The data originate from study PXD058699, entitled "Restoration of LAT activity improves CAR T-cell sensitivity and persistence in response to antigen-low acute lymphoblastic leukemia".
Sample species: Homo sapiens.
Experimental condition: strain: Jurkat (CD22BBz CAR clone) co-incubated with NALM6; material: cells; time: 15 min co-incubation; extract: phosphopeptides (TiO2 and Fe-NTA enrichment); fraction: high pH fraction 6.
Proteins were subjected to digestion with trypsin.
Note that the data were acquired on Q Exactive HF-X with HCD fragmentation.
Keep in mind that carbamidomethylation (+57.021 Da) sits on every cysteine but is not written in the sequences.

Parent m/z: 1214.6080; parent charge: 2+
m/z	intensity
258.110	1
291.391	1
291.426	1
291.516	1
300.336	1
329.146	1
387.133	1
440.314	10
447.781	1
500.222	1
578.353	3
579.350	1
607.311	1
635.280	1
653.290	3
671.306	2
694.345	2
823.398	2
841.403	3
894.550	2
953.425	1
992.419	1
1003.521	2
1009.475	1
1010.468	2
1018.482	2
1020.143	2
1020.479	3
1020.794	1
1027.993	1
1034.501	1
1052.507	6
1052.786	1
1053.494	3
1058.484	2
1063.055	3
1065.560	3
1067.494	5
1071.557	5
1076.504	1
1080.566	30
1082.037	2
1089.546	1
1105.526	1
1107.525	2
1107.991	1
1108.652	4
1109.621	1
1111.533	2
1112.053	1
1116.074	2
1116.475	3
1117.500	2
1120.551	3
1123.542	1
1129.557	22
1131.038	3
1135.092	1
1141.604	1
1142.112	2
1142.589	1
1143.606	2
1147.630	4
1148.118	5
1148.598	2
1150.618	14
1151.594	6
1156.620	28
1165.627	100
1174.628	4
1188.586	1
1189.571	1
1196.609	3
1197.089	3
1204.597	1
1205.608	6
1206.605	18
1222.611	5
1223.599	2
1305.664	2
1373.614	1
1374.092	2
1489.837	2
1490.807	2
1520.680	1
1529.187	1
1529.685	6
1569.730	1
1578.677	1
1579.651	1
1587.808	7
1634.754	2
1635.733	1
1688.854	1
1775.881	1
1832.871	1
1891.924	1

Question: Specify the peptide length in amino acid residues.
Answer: The peptide has 25 residues.

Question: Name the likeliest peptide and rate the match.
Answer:
#1 VAPGPSSGSTPGQVPGSSALSS[+79.9663]PR[+6.0201]R[+6.0201] | 0.95

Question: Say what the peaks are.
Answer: 329.146 -> internal GPSS, 440.314 -> y3, 607.311 -> y4, 694.345 -> y5, 823.398 -> b10-H2O, 841.403 -> b10, 1003.521 -> y21-H3PO4++, 1052.507 -> y21++, 1080.566 -> y23-H3PO4++, 1105.526 -> b13-H2O, 1116.074 -> y24-H3PO4++, 1120.551 -> y23-H2O++, 1123.542 -> b13, 1129.557 -> y23++, 1165.627 -> parent-H3PO4++, 1188.586 -> y11-H2O, 1189.571 -> y11-NH3, 1204.597 -> b14-H2O, 1205.608 -> parent-H2O++, 1206.605 -> y11, 1222.611 -> b14, 1305.664 -> y12, 1489.837 -> y15-H3PO4, 1587.808 -> y15, 1688.854 -> y16, 1775.881 -> y17

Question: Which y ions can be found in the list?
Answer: y3, y4, y5, y11, y12, y15, y16, y17, y21 and y23.

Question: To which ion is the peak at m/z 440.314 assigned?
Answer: Peak m/z 440.314 -> y3: the last 3 residues (PRR), charge 1+.

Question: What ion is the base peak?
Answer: m/z 1165.627 represents parent-H3PO4++, namely the whole peptide after loss of phosphoric acid.

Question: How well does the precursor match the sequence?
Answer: Calc. m/z 1214.6046, error +2.8 ppm.